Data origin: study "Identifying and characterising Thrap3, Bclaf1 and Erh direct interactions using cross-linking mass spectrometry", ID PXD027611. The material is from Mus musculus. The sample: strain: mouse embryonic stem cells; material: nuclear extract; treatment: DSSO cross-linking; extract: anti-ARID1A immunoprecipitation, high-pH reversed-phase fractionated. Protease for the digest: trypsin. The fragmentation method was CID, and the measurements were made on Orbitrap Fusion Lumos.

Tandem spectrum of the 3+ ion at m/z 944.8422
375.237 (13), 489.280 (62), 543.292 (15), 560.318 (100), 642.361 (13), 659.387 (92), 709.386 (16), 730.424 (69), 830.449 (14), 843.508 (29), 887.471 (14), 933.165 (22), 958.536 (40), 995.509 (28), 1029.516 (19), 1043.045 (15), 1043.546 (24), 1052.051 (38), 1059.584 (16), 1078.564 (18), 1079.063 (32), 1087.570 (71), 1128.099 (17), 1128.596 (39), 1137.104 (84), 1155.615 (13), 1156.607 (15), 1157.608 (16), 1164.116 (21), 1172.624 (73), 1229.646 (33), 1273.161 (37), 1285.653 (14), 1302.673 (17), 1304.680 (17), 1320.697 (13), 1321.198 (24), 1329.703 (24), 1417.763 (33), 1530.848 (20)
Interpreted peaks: y_5 560.318, y_6 659.387, b_20++ 1137.104, b_21++ 1172.624, b_19++ 1087.570, y_7 730.424, y_4 489.280, y_9 958.536, b_20-NH3++ 1128.596, b_18++ 1052.051, b_23++ 1273.161, b_22++ 1229.646, b_12 1417.763, b_19-NH3++ 1079.063, y_8 843.508, b_17++ 995.509, b_24-NH3++ 1321.198, b_18-NH3++ 1043.546, b_24++ 1329.703, b_21-NH3++ 1164.116, b_13 1530.848, b_9 1029.516, b_19-H2O++ 1078.564, b_11 1304.680, b_20-H2O++ 1128.099, y_12 1302.673, y_10 1059.584, b_12++ 709.386, b_10 1157.608, y_5-NH3 543.292, b_18-H2O++ 1043.045, y_11-NH3 1156.607, b_15++ 887.471, b_14++ 830.449, y_12-NH3 1285.653, b_24-H2O++ 1320.697, y_3 375.237, y_11-H2O 1155.615, y_6-NH3 642.361
Peptide matches:
#1 ITELTEENVKFIIENTDLAVANSIR (confidence 0.99)
Formula: C124H206N32O43 | Calculated mass: 2831.4917 Da | Error: +4.6 ppm | Matched intensity: 98% | Bond coverage: 16 of 24 | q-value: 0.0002 | Measured neutral mass: 2831.505 Da | Order not shown by the fragments: I1-V9